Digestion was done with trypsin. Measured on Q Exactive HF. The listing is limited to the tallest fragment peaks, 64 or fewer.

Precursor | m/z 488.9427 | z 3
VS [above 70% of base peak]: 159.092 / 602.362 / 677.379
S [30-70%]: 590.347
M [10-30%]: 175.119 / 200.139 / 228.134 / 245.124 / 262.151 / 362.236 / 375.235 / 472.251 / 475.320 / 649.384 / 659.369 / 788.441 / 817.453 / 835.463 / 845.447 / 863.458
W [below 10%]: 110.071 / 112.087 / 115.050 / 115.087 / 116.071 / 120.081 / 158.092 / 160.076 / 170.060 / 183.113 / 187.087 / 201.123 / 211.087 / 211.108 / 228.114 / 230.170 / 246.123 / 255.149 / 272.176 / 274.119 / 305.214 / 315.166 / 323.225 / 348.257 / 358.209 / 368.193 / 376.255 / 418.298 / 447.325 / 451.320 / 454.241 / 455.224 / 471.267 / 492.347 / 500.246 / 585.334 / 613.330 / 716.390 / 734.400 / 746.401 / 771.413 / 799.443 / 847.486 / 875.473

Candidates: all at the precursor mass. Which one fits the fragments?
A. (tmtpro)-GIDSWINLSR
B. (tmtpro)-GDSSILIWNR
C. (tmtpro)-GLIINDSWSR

Answer: A, (tmtpro)-GIDSWINLSR. Totals of matched b and y ions: 11 for A, 2 for B and 4 for C.

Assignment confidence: 99%
Matched peaks: 112.087 [imm(R-NH3)]; 158.092 [y1-NH3]; 159.092 [imm(W)]; 175.119 [y1]; 183.113 [LS-H2O internal]; 200.139 [IN-CO internal]; 201.123 [LS internal]; 228.134 [IN internal]; 245.124 [y2-NH3]; 246.123 [SW-CO internal]; 262.151 [y2]; 274.119 [SW internal]; 305.214 [tag ion]; 315.166 [NLS internal]; 358.209 [y3-NH3]; 362.236 [b1]; 375.235 [y3]; 447.325 [a2]; 471.267 [y4-H2O]; 472.251 [y4-NH3]; 475.320 [b2]; 585.334 [y5-NH3]; 590.347 [b3]; 602.362 [y5]; 649.384 [a4]; 659.369 [b4-H2O]; 677.379 [b4]; 771.413 [y6-NH3]; 788.441 [y6]; 835.463 [a5]; 845.447 [b5-H2O]; 863.458 [b5]; 875.473 [y7]